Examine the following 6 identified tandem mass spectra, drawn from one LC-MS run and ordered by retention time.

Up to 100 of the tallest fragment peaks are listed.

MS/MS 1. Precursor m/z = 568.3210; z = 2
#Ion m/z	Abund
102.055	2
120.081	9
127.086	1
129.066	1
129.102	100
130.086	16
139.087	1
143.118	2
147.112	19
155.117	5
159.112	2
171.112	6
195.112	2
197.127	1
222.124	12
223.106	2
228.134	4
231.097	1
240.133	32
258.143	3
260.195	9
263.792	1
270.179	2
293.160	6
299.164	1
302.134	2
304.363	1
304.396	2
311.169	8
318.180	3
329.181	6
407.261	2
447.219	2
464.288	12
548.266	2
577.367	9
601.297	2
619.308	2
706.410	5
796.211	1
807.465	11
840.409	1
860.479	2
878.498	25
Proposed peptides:
* EKATEIGFIK 0.99
Modifications: none
Calculated mass: 1134.6285 Da
Bond coverage: 8 of 9
Annotation: y(1) (147.112), y(2) (260.195), y(3) (407.261), y(4) (464.288), y(5) (577.367), y(6) (706.410), y(7) (807.465), y(8) (878.498), b(2) (258.143), b(3) (329.181), y(1)-18 (129.102), y(1)-17 (130.086), y(8)-18 (860.479), b(2)-18 (240.133), b(3)-18 (311.169), a(1) (102.055), int IG-28 (143.118), int IG (171.112), int TE (231.097), int ATE (302.134), int IGF (318.180), int EIGF (447.219), imm. F (120.081)

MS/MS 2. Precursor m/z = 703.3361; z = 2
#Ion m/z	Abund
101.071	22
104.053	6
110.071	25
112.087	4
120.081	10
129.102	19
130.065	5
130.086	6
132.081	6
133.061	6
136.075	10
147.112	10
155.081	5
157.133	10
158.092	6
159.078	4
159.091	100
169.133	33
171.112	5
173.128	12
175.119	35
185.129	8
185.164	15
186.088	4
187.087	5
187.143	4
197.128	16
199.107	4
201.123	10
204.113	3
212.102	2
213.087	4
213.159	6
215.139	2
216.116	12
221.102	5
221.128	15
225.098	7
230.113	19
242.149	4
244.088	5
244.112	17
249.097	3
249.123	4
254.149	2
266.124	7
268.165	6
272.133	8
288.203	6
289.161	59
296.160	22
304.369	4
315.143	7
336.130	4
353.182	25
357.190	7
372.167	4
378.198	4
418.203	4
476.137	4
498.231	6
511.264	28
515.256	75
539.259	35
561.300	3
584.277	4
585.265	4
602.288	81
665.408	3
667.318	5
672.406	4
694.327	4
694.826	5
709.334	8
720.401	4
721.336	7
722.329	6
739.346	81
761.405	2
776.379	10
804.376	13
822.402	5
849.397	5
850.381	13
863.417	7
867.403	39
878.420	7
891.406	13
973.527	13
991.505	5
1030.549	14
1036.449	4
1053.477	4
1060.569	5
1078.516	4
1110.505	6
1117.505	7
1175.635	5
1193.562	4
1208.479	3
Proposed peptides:
* (pyro)-QALGWQHSPENR 0.99
Modifications: cyclisation to pyroglutamate on the N-terminus
Calculated mass: 1404.6535 Da
Bond coverage: 9 of 11
Annotation: y(1) (175.119), y(2) (289.161), y(3) (418.203), y(4) (515.256), y(5) (602.288), y(6) (739.346), y(7) (867.403), y(8) (1053.477), y(9) (1110.505), b(3) (296.160), b(4) (353.182), b(5) (539.259), b(6) (667.318), b(7) (804.376), b(8) (891.406), b(10) (1117.505), y(1)-17 (158.092), y(2)-17 (272.133), y(4)-17 (498.231), y(5)-18 (584.277), y(5)-17 (585.265), y(6)-18 (721.336), y(7)-18 (849.397), y(7)-17 (850.381), y(8)-17 (1036.449), a(2) (155.081), a(3) (268.165), a(5) (511.264), a(7) (776.379), a(8) (863.417), precursor-18^2 (694.327), precursor-17^2 (694.826), int AL-28 (157.133), int LG (171.112), int AL (185.129), int HS (225.098), int ALG (242.149), int QH (266.124), int WQ (315.143), int LGW (357.190), int GWQ (372.167), imm. Q (101.071), imm. H (110.071), imm. R-17 (112.087), imm. W (159.091)

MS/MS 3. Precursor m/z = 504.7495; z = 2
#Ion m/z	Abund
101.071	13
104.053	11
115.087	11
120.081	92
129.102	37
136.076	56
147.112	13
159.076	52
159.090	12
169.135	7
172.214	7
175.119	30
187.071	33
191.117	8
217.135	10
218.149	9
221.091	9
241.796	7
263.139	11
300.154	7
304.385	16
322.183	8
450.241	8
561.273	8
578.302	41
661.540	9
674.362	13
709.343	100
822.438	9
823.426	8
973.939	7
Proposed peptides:
* DAIMQQFR 0.99
Modifications: none
Calculated mass: 1007.4859 Da
Bond coverage: 6 of 7
Annotation: y(1) (175.119), y(2) (322.183), y(3) (450.241), y(4) (578.302), y(5) (709.343), b(2) (187.071), b(3) (300.154), y(4)-17 (561.273), a(2) (159.076), imm. Q (101.071), imm. M (104.053), imm. F (120.081)

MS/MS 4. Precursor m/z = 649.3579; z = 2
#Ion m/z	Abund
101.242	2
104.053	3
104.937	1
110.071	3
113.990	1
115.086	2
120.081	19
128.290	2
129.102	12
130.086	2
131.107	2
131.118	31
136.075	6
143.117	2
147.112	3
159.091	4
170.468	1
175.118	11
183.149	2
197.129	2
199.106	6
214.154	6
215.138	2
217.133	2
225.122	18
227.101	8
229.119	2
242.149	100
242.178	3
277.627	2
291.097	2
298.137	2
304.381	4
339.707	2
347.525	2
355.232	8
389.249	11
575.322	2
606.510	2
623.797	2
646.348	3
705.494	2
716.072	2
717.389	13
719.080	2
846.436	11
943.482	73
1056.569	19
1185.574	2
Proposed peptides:
* LQLPEAAADTLR 0.99
Modifications: none
Calculated mass: 1296.7038 Da
Bond coverage: 8 of 11
Annotation: y(1) (175.118), y(3) (389.249), y(5) (575.322), y(6) (646.348), y(7) (717.389), y(8) (846.436), y(9) (943.482), y(10) (1056.569), b(2) (242.149), b(3) (355.232), b(2)-17 (225.122), a(2) (214.154), int TL-18 (197.129), int PE-28 (199.106), int TL (215.138), int PE (227.101), int PEA (298.137)

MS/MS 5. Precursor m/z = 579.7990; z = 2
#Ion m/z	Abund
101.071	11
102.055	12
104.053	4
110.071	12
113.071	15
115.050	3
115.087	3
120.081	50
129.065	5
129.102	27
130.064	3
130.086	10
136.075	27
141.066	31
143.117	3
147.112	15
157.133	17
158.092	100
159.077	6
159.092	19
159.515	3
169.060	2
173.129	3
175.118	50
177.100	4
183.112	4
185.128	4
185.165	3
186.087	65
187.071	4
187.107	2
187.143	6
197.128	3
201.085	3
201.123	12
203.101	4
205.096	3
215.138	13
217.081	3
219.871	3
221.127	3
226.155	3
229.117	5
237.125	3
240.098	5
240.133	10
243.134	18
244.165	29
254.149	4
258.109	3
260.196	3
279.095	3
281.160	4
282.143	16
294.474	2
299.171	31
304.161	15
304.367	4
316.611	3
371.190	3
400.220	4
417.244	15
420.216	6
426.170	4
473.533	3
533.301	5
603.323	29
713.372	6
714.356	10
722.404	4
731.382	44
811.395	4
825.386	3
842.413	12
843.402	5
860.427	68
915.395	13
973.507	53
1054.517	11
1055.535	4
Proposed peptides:
* NALEQWLER 0.99
Modifications: none
Calculated mass: 1157.5829 Da
Bond coverage: 7 of 8
Annotation: y(1) (175.118), y(2) (304.161), y(3) (417.244), y(4) (603.323), y(5) (731.382), y(6) (860.427), y(7) (973.507), b(2) (186.087), b(3) (299.171), y(3)-17 (400.220), y(5)-18 (713.372), y(5)-17 (714.356), y(6)-18 (842.413), y(6)-17 (843.402), b(2)-17 (169.060), b(3)-18 (281.160), b(3)-17 (282.143), a(2) (158.092), int AL-28 (157.133), int AL (185.128), int LE-28 (215.138), int EQ-18 (240.098), int LE (243.134), int EQ (258.109), int LEQ (371.190), imm. Q (101.071), imm. E (102.055), imm. W (159.092)

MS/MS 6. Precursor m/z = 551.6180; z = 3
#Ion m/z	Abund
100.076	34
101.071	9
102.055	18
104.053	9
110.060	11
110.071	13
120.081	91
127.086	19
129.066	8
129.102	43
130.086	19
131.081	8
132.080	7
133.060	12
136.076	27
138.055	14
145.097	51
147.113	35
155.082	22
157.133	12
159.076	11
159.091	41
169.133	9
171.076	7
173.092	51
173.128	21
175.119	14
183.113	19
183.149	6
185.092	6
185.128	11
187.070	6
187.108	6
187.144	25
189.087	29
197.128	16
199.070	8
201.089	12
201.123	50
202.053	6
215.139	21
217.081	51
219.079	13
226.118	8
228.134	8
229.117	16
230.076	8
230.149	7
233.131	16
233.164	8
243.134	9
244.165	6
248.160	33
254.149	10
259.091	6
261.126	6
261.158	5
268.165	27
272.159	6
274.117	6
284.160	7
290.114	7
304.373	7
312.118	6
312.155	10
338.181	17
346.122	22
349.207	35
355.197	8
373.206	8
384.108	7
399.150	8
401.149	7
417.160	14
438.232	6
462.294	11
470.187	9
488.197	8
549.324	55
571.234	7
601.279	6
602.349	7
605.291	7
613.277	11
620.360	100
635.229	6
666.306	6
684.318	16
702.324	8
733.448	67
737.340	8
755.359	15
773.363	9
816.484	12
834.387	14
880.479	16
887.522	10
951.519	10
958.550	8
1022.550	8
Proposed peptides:
* ATISEEAAM(ox)IASLTTK 0.99
Modifications: oxidation on M9
Calculated mass: 1651.8339 Da
Bond coverage: 12 of 15
Annotation: y(1) (147.113), y(2) (248.160), y(3) (349.207), y(4) (462.294), y(5) (549.324), y(6) (620.360), y(7) (733.448), y(8) (880.479), y(9) (951.519), y(10) (1022.550), b(2) (173.092), b(4) (373.206), b(7) (702.324), b(8) (773.363), y(1)-18 (129.102), y(1)-17 (130.086), y(2)-18 (230.149), y(6)-18 (602.349), y(8)-64 (816.484), y(9)-64 (887.522), y(10)-64 (958.550), b(2)-18 (155.082), b(3)-18 (268.165), b(4)-18 (355.197), b(6)-18 (613.277), b(7)-18 (684.318), b(8)-18 (755.359), a(2) (145.097), int IAS-18 (254.149), int IAS (272.159), int AAM(ox) (290.114), int SEE (346.122), int SEEA (417.160), imm. E (102.055), imm. M (104.053)

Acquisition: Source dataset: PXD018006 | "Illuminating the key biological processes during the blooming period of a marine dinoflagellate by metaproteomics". The material is from Prorocentrum donghaiense. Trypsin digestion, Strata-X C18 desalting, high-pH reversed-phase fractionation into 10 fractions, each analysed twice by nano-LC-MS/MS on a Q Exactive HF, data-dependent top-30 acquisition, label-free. Conditions of this sample: material: cells (field phytoplankton); setting: coastal sea, dinoflagellate bloom area; extract: tryptic peptides, high-pH reversed-phase fraction. Proteolytic enzyme: trypsin. Instrument: Q Exactive HF, HCD.